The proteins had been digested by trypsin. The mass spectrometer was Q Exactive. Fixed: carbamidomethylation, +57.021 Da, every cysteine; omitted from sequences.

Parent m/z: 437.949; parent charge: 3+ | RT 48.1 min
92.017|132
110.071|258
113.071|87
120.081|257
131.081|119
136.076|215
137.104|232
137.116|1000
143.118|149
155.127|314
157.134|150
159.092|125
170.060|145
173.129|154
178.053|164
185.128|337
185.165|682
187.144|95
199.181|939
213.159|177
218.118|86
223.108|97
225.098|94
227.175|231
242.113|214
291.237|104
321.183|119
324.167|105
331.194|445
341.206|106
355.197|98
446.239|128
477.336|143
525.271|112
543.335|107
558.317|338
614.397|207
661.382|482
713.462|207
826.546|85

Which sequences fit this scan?
LLASTLVHSVK[+8.0142]K[+8.0142]
Certainty: 99%

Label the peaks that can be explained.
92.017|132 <?>
110.071|258 <imm. H>
113.071|87 <?>
120.081|257 <?>
131.081|119 <?>
136.076|215 <?>
137.104|232 <?>
137.116|1000 <y(1)-H2O>
143.118|149 <?>
155.127|314 <y(1)>
157.134|150 <?>
159.092|125 <?>
170.060|145 <?>
173.129|154 <?>
178.053|164 <?>
185.128|337 <?>
185.165|682 <?>
187.144|95 <y(3)-NH3++>
199.181|939 <a(2)>
213.159|177 <?>
218.118|86 <?>
223.108|97 <?>
225.098|94 <?>
227.175|231 <b(2)>
242.113|214 <?>
291.237|104 <y(2)>
321.183|119 <?>
324.167|105 <internal-VHS>
331.194|445 <?>
341.206|106 <?>
355.197|98 <?>
446.239|128 <?>
477.336|143 <y(4)>
525.271|112 <?>
543.335|107 <y(10)++>
558.317|338 <?>
614.397|207 <y(5)>
661.382|482 <?>
713.462|207 <y(6)>
826.546|85 <y(7)>

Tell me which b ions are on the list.
b2.

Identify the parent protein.
Bcl-2-associated transcription factor 1 (BCLAF1, Q9NYF8), residues 570 to 581.